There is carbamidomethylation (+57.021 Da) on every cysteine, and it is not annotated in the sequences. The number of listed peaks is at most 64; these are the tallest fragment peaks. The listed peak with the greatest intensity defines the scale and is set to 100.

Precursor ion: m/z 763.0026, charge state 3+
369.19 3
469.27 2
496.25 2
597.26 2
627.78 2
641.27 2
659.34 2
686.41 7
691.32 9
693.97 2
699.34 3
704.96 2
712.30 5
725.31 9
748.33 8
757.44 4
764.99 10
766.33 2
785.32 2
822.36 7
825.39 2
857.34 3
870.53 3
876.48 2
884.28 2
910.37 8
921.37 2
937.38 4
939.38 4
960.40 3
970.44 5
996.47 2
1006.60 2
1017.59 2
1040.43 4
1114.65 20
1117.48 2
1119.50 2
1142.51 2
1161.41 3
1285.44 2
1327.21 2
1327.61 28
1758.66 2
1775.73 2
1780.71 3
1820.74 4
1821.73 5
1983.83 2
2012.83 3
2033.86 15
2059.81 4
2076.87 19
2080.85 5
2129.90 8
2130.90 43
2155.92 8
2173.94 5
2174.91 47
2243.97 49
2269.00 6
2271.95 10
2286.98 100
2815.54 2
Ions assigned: nothing assigned
Ranking: no reliable match

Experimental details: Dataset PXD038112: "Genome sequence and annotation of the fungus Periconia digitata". The sample is from Periconia digitata. Recorded for this sample: strain: Y3 (CNCM I-4278); material: mycelium. enzyme=trypsin. The instrument in this experiment was timsTOF Pro.